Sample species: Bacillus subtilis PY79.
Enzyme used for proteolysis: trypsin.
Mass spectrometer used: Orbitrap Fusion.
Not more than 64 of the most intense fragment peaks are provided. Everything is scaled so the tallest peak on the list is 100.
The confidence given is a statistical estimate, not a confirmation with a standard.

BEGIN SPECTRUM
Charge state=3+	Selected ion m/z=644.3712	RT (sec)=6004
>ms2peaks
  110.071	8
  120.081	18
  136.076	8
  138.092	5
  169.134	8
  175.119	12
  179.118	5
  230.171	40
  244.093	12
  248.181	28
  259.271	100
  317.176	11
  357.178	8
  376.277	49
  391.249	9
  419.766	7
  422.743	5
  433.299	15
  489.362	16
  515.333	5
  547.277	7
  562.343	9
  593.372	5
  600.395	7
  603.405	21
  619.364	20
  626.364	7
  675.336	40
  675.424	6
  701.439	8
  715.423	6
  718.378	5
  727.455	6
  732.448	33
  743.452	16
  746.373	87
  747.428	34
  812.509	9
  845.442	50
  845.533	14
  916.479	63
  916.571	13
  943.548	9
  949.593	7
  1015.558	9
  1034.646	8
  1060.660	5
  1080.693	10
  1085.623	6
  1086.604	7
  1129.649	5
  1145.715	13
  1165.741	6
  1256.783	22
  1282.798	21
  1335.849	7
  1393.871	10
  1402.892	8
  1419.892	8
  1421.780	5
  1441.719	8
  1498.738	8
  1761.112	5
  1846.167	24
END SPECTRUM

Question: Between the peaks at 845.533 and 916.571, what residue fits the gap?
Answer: The gap amounts to 71.038; the matching residue is alanine (A) at residue mass 71.037.

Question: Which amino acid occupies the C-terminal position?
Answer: K, lysine.

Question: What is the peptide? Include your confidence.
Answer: [TMT6plex]-GMEQAVAVAIENLK[TMT6plex]
Estimated probability: 0.99
Runners-up: nothing close

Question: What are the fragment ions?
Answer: 230.17 whole tag, 244.09 EN internal, 357.18 IEN internal, 376.28 y1+, 489.36 y2+, 547.28 b3+, 593.37 y9++, 603.41 y3+, 675.34 b4+, 715.42 y4-NH3+, 718.38 a5+, 732.45 y4+, 746.37 b5+, 845.44 b6+, 845.53 y5+, 916.48 b7+, 916.57 y6+, 1015.56 b8+, 1256.78 y10+

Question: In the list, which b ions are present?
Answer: b3, b4, b5, b6, b7 and b8.

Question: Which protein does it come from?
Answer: Chaperonin GroEL (groEL, P28598), residues 118 to 131; it is shared, with other genes numbering 1.

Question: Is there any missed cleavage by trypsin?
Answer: No missed sites.